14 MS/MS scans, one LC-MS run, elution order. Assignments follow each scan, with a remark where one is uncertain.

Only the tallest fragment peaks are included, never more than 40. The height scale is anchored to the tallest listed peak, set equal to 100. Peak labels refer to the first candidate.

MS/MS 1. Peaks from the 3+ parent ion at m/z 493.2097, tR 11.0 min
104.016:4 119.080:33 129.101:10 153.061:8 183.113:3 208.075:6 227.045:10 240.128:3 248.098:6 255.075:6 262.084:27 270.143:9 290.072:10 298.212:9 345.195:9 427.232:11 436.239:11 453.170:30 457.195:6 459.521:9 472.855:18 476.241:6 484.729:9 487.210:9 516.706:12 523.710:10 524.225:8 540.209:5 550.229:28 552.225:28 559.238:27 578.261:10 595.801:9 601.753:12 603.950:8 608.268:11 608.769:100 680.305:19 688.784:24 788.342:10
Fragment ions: no assignments
Candidates: no confident match

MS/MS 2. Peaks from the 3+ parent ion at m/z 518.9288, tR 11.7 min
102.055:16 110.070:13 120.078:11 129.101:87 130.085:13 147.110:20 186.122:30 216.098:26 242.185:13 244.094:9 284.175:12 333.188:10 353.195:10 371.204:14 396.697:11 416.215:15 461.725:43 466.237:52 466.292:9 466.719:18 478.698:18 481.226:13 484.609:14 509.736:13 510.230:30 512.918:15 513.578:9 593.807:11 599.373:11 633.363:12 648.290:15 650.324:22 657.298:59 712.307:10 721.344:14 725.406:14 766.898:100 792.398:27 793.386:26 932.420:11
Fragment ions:
147.11 y1
599.37 y5
657.30 y10++
721.34 y11++
481.23 y11+++
242.19 b2
478.70 b7++
129.10 y1-H2O
130.09 y1-NH3
648.29 y10-H2O++
512.92 parent-H2O+++
102.06 imm. E
Candidates: {"LKEC[Carbamidomethyl]C[Carbamidomethyl]DKPLLEK, carrying a sodium ion in place of a proton (+21.982 Da) at an undetermined site": "40%"}

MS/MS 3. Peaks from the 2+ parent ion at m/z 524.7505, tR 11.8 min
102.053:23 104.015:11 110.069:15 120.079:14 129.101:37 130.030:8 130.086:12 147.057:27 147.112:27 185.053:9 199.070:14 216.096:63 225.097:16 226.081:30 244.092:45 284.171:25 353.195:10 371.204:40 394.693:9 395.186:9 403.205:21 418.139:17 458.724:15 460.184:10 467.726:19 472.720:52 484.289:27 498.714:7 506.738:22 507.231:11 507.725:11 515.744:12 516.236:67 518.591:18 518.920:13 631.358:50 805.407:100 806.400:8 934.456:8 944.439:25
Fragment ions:
147.11 y1
284.17 y2
371.20 y3
484.29 y4
631.36 y5
805.41 y6
403.21 y6++
934.46 y7
467.73 y7++
244.09 b2
418.14 b3
129.10 y1-H2O
130.09 y1-NH3
353.20 y3-H2O
394.69 y6-NH3++
458.72 y7-H2O++
226.08 b2-H2O
216.10 a2
515.74 parent-H2O++
516.24 parent-NH3++
225.10 int SH
110.07 imm. H
120.08 imm. F
Candidates: {"NEC[Propionamide]FLSHK": "90%"}
Mass error: +5.4 ppm | Bond coverage: 7 of 7 | Order taken from the database: none

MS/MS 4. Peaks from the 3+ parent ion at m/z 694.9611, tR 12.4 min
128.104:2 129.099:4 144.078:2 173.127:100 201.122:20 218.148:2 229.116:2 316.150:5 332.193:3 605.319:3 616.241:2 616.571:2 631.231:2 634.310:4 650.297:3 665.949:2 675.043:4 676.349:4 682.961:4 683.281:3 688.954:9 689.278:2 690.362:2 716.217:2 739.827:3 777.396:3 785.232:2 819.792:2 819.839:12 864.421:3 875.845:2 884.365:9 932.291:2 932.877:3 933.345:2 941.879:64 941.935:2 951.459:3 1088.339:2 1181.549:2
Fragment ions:
218.15 y2
332.19 y3
605.32 y5
676.35 y6
777.40 y7
864.42 y8
951.46 y9
739.83 y13++
819.84 y14++
884.37 y15++
941.88 y16++
665.95 y17+++
201.12 b2
316.15 b3
819.79 b14++
933.35 b16++
875.85 y15-NH3++
932.88 y16-H2O++
173.13 a2
688.95 parent-H2O+++
689.28 parent-NH3+++
Candidates: {"SLDEC[Carbamidomethyl]C[Propionamide]HSESSTAC[Carbamidomethyl]LNAK": "70%"}

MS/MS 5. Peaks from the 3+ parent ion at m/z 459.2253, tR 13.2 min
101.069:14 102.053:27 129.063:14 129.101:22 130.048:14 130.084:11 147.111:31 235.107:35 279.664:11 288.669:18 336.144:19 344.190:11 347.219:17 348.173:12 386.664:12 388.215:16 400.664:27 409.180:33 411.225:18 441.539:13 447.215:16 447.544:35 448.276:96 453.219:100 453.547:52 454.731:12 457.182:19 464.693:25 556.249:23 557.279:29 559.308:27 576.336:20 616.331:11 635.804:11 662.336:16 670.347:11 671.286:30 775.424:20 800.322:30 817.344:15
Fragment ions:
147.11 y1
448.28 y4
576.34 y5
288.67 y5++
557.28 y9++
457.18 b3
556.25 b4
671.29 b5
336.14 b5++
800.32 b6
400.66 b6++
464.69 b7++
129.10 y1-H2O
130.08 y1-NH3
559.31 y5-NH3
279.66 y5-H2O++
344.19 y6-H2O++
235.11 a2
453.22 parent-H2O+++
453.55 parent-NH3+++
409.18 int H[Carbamidomethyl]VD
102.05 imm. E
Candidates: {"DFH[Carbamidomethyl]VDEQTTVK": "65%"}

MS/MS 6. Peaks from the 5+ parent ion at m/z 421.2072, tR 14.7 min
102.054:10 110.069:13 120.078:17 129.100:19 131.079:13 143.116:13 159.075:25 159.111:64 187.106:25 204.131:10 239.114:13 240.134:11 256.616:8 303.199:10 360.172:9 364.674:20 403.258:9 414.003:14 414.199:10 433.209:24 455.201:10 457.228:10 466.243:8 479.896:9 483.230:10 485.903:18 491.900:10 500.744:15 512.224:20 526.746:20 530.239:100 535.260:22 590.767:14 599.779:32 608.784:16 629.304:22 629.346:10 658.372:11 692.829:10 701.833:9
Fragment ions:
204.13 y2
303.20 y3
658.37 y6
457.23 y9++
500.74 y10++
608.78 y12++
701.83 y14++
491.90 y15+++
239.11 b2
530.24 b5
629.30 b6
129.10 y1-H2O
187.11 y2-NH3
535.26 y11-H2O++
599.78 y12-H2O++
692.83 y14-H2O++
455.20 b4-H2O
512.22 b5-H2O
256.62 b5-H2O++
159.08 int AS
102.05 imm. E
110.07 imm. H
120.08 imm. F
Candidates: {"HTFSGVASVESSSGE[Dehydrated]AFHVGK": "45%", "HTFSGVASVESSS[Dehydrated]GEAFHVGK": "30%", "HTFSGVASVESS[Dehydrated]SGEAFHVGK": "10%"}

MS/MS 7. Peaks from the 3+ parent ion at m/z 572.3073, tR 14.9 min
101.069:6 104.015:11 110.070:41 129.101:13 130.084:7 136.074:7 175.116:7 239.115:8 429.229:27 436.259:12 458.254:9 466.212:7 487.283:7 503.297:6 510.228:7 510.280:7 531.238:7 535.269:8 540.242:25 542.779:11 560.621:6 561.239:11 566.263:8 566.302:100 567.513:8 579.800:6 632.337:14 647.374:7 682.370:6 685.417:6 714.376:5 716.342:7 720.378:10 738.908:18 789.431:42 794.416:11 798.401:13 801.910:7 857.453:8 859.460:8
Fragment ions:
175.12 y1
458.25 y3
685.42 y5
436.26 y7++
682.37 y11++
738.91 y12++
789.43 y13++
239.12 b2
466.21 b8++
579.80 b10++
566.30 parent-H2O+++
110.07 imm. H
Candidates: {"HTLNQIDSVKVWPR + a sodium ion in place of a proton (+21.982 Da) (site open)": "90%"}

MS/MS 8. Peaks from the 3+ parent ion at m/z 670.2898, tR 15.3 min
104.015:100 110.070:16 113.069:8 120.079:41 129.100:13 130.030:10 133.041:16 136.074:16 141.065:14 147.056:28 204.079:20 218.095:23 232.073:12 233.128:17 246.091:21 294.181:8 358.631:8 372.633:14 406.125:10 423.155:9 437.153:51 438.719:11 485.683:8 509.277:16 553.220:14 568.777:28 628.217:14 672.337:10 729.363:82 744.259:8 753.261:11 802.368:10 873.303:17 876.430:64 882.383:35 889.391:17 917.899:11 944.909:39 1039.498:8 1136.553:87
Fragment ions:
294.18 y2
509.28 y5
672.34 y6
729.36 y7
876.43 y8
438.72 y8++
1039.50 y9
1136.55 y10
568.78 y10++
802.37 y14++
882.38 y15++
917.90 y16++
246.09 b2
406.13 b3
744.26 b6
372.63 b6++
873.30 b7
437.15 b7++
485.68 b8++
147.06 a1
218.10 a2
110.07 imm. H
120.08 imm. F
136.07 imm. Y
Candidates: {"C[Propionamide]AC[Carbamidomethyl]SNHEPYFGYSGAFK": "90%"}
Mass error: +11.5 ppm | Bond coverage: 11 of 16 | Order taken from the database: S4-H6, S13-A15, F16-K17

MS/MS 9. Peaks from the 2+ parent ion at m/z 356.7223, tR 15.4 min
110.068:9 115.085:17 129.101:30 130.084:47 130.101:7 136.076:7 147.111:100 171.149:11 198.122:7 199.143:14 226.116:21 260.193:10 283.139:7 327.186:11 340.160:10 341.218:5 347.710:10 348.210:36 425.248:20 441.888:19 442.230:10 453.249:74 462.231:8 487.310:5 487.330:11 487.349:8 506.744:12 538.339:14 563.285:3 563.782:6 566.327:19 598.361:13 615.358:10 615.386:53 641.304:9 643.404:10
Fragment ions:
147.11 y1
260.19 y2
487.33 y5
615.39 y6
226.12 b2
283.14 b3
340.16 b4
453.25 b5
566.33 b6
129.10 y1-H2O
130.08 y1-NH3
598.36 y6-NH3
198.12 a2
425.25 a5
347.71 parent-H2O++
348.21 parent-NH3++
341.22 int GGIL
Candidates: {"PQGGILK": "98%"}
Mass error: +3.0 ppm | Bond coverage: 6 of 6 | Order taken from the database: none

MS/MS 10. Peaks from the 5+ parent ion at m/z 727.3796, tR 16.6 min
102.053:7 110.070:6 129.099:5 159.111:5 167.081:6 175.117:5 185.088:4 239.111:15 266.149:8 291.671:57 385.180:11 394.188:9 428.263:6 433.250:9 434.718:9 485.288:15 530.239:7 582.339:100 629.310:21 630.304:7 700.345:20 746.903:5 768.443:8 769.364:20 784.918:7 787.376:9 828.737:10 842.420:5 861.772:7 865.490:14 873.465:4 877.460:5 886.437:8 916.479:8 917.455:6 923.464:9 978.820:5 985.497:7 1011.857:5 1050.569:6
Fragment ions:
175.12 y1
428.26 y4
485.29 y5
582.34 y6
291.67 y6++
1050.57 y20++
873.47 y26+++
916.48 y27+++
239.11 b2
530.24 b5
629.31 b6
700.35 b7
787.38 b8
394.19 b8++
886.44 b9
769.36 b8-H2O
385.18 b8-H2O++
434.72 b9-H2O++
110.07 imm. H
Candidates: {"HTFSGVASVESSSGEAFH[Carbamidomethyl]VGKTPIVGQPSIPGGPVR": "15%", "HTFSGVASVESSSGEAFHVGK[Carbamidomethyl]TPIVGQPSIPGGPVR": "10%", "HTFSGVASVE[Carbamidomethyl]SSSGEAFHVGKTPIVGQPSIPGGPVR": "5%", "HTFSGVASVESSSGE[Carbamidomethyl]AFHVGKTPIVGQPSIPGGPVR": "5%"}

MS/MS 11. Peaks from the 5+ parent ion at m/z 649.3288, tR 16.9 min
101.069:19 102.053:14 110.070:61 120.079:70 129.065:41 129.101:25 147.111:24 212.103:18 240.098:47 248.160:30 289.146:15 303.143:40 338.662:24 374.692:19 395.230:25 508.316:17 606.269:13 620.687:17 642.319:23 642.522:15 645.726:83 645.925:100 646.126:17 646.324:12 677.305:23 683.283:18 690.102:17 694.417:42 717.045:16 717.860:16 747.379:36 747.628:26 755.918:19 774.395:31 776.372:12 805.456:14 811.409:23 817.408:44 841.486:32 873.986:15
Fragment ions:
147.11 y1
248.16 y2
395.23 y3
508.32 y4
694.42 y6
841.49 y7
755.92 y13++
805.46 y14++
873.99 y15++
620.69 y16+++
717.05 y18+++
774.40 y20+++
817.41 y21+++
129.10 y1-H2O
240.10 b2-NH3
606.27 b5-NH3
303.14 b5-H2O++
677.31 b6-NH3
338.66 b6-H2O++
776.37 b7-NH3
683.28 b12-H2O++
101.07 a1
645.73 parent-H2O^5
645.93 parent-NH3^5
811.41 parent++++
110.07 imm. H
120.08 imm. F
646.13 parent-NH3^5 13C
646.32 parent-NH3^5 13C2
Candidates: {"QQTQHAVEGDC[Propionamide]DIHVLKQDGQFSVLFTK": "35%"}

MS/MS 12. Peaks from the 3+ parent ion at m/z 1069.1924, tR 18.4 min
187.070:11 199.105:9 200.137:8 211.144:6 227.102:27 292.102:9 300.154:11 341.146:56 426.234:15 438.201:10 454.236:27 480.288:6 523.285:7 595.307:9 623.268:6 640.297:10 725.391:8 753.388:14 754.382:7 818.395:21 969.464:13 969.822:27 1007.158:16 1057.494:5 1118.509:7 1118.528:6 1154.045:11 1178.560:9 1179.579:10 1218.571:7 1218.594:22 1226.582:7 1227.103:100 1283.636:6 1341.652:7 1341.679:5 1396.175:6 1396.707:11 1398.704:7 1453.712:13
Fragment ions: no assignments
Candidates: unassigned

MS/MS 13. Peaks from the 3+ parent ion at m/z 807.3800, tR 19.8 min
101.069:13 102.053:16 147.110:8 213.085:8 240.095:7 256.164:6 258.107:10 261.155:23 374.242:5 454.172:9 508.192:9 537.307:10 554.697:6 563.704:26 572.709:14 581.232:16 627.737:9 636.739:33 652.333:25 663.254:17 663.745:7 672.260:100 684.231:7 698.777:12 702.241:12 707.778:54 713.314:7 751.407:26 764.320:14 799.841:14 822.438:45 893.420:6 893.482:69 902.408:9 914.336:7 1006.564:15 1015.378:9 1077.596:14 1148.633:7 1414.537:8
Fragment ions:
147.11 y1
261.16 y2
374.24 y3
537.31 y4
652.33 y5
751.41 y6
822.44 y7
893.48 y8
1006.56 y9
1077.60 y10
1148.63 y11
702.24 b6
914.34 b8
1015.38 b9
1414.54 b13
454.17 b4-H2O
684.23 b6-H2O
258.11 int EQ
Candidates: {"E[Methyl]PAC[Carbamidomethyl]DDPDTEQAALAAVDYINK": "50%", "EPAC[Carbamidomethyl]D[Methyl]DPDTEQAALAAVDYINK": "15%", "EPAC[Carbamidomethyl]DD[Methyl]PDTEQAALAAVDYINK": "15%"}

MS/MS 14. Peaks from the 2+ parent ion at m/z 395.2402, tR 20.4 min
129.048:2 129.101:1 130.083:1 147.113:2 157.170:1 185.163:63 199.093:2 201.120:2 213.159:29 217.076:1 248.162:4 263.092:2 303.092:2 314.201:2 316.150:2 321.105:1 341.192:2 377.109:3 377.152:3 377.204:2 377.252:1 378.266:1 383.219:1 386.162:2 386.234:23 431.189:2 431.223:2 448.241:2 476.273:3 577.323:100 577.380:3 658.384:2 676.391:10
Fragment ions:
147.11 y1
248.16 y2
476.27 y4
577.32 y5
676.39 y6
213.16 b2
129.10 y1-H2O
658.38 y6-H2O
185.16 a2
386.23 parent-H2O++
316.15 int VTD
Candidates: {"LVTDLTK": "80%"}

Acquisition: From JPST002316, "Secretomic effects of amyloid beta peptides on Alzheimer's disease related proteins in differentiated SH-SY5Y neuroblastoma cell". organism=Homo sapiens. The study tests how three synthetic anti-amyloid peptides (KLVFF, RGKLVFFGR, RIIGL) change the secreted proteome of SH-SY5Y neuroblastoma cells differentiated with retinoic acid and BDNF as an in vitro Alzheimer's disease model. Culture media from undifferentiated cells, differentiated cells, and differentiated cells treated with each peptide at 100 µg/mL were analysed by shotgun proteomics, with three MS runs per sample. Digest: trypsin. Method used for fragmentation: HCD.